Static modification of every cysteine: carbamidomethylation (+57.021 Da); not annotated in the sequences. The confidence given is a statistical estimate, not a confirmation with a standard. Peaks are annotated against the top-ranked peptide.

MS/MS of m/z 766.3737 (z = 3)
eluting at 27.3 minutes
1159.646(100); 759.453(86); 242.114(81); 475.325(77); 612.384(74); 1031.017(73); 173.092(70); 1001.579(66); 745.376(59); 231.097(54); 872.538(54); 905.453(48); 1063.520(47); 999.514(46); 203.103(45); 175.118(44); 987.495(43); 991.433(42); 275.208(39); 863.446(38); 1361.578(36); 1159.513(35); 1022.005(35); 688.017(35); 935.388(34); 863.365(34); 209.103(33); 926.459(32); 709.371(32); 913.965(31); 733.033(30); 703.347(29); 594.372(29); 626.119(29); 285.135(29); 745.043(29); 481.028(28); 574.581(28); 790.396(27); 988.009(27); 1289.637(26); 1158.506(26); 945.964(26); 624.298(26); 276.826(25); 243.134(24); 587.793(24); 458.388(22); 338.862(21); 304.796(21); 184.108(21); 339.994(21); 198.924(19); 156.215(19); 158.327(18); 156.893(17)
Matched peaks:
mz,ion
275.208,y2
475.325,y4
612.384,y5
759.453,y6
872.538,y7
1001.579,y8
1159.646,y10
945.964,y16++
173.092,b2
863.365,b8
991.433,b9
594.372,y5-H2O
913.965,y16-CH4SO++
242.114,b3-H2O
1361.578,b13-CH4SO
745.043,precursor-CH4SO+++
745.376,precursor-CH4SO+++ isotope
Best match: ATSFTHAM(ox)QM(ox)GTEIFHSLKK
Certainty: 0.99
Backbone bonds with an ion: 11 of 19
Protein match: Enolase (eno, A5FN12)
Position in protein: 171-190
Organism: Flavobacterium johnsoniae
Precursor neutral mass: 2296.099 Da
Order taken from the database: A1-T2, S3-F4, T5-M8, G11-T12, S17-L18

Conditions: The sample was sourced from Flavobacterium johnsoniae UW101. Recorded for this sample: strain: UW101; extract: SDS-PAGE gel bands, trypsin digest. The proteins had been digested by trypsin. The spectra were recorded on Orbitrap Fusion Lumos.